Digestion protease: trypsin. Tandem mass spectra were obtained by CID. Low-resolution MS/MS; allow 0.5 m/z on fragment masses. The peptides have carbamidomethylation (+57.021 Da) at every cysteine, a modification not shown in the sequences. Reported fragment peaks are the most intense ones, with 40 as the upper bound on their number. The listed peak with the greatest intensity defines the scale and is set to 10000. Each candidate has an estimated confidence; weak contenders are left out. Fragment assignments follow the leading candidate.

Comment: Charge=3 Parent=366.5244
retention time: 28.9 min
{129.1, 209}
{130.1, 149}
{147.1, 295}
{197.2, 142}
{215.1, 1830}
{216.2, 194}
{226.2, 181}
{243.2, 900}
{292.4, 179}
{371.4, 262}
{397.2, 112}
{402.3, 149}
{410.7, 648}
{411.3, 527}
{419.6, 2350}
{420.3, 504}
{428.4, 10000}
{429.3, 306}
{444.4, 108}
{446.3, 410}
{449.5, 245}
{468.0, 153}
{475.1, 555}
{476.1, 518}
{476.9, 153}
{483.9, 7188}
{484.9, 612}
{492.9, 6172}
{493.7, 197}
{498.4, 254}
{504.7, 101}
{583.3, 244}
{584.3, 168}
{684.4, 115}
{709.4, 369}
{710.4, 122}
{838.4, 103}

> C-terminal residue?
That is lysine (K).

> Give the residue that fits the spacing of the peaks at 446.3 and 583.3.
Observed difference: 137.0. Matching residue: histidine (H). Residue mass: 137.1.

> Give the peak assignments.
y1 = 147.1, y4 = 446.3, y5 = 583.3, y6 = 684.4, y7++ = 371.4, y8++ = 428.4, y9++ = 492.9, b2 = 243.2, y1-H2O = 129.1, y9-H2O++ = 483.9, a2 = 215.1, y8-H2O++ or y8-NH3++ = 419.6

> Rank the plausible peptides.
IENGTHIADK
Match probability: 0.99

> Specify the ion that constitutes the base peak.
Peak m/z 428.4 -> y8++: the last 8 residues (NGTHIADK), charge 2+.

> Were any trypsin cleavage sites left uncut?
No missed sites.

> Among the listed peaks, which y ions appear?
y1, y4, y5, y6, y7, y8 and y9.